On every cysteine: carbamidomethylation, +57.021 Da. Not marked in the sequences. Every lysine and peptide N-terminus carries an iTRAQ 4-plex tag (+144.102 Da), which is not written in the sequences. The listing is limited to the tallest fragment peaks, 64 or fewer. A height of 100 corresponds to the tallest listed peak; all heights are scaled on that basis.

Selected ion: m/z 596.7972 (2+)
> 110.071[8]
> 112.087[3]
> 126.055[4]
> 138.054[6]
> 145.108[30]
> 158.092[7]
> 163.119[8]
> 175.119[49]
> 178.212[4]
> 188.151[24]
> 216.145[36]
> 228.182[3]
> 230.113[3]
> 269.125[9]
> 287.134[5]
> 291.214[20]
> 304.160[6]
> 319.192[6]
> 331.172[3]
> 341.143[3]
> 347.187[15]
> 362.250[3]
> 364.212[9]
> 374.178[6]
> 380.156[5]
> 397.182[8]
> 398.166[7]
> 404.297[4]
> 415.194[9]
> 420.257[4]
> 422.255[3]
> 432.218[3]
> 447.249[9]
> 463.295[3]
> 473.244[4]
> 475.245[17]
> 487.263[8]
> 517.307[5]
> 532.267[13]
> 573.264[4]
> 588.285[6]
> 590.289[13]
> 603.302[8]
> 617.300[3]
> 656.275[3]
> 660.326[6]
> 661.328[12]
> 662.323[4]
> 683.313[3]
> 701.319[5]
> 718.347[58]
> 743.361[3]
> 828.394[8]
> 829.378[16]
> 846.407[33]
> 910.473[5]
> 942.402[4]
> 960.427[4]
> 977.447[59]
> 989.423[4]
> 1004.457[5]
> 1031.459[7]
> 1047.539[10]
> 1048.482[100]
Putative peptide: AMQGAGTQER 99%
Chemical formula: C44[13C]3H81N16[15N]O17S; Matched intensity: 62%; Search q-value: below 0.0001; Species: Mus musculus; Measured neutral mass: 1191.580 Da
What each peak is: imm. R-NH3 at 112.087, intact tag at 145.108, y1-NH3+ at 158.092, y1+ at 175.119, a1+ at 188.151, b1+ at 216.145, int(TQ) at 230.113, y2-NH3+ at 287.134, y2+ at 304.160, a2+ at 319.192, b2+ at 347.187, y3-NH3+ at 415.194, y3+ at 432.218, a3+ at 447.249, b3+ at 475.245, b4+ at 532.267, y5-NH3+ at 573.264, prec-NH3++ at 588.285, y5+ at 590.289, b5+ at 603.302, b6+ at 660.326, y6+ at 661.328, y7-NH3+ at 701.319, y7+ at 718.347, b7-H2O+ at 743.361, y8-H2O+ at 828.394, y8-NH3+ at 829.378, y8+ at 846.407, y9-NH3+ at 960.427, y9+ at 977.447

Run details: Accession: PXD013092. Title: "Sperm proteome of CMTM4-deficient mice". The material is from Mus musculus. Peptides were generated by digestion with trypsin. Run on Q Exactive.